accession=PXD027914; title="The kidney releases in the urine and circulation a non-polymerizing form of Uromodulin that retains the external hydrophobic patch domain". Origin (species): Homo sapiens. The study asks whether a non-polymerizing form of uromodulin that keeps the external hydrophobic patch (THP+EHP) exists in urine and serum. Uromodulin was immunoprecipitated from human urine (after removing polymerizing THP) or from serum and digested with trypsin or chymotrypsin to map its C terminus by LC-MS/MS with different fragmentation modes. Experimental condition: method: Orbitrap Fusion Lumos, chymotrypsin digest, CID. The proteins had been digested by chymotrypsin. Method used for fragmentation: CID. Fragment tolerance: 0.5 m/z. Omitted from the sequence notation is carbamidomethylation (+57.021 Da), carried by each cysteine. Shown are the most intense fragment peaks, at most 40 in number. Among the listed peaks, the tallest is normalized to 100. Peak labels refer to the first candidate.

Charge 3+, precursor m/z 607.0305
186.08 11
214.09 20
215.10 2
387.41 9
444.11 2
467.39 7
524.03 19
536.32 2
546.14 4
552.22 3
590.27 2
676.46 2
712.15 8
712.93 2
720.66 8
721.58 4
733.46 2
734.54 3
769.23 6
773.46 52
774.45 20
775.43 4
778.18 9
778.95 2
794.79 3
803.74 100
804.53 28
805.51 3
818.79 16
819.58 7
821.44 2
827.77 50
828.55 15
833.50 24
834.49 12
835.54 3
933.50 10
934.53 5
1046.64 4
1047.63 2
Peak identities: 186.08 -> a2; 214.09 -> b2; 387.41 -> y7 2+; 467.39 -> b9 2+; 524.03 -> b10 2+; 676.46 -> y6; 733.46 -> b7; 734.54 -> b14 2+; 773.46 -> y7; 774.45 -> y7 iso1; 778.18 -> b15 2+; 803.74 -> y15 2+; 818.79 -> b16-H2O 2+; 827.77 -> b16 2+; 933.50 -> b9; 934.53 -> b9 iso1; 1046.64 -> b10; 1047.63 -> b10 iso1
Ranking:
1. NVPLPVIAELPPKVSVF | 99%
Modified residues: none; Chemical formula: C88H143N19O22; Calculated monoisotopic mass: 1818.0655 Da; Intensity explained: 70%; Bond coverage: 8 of 16; Precursor neutral mass: 1818.070 Da; Stretches of unproven order: N1-V2, P3-I7, A8-E9, P12-V14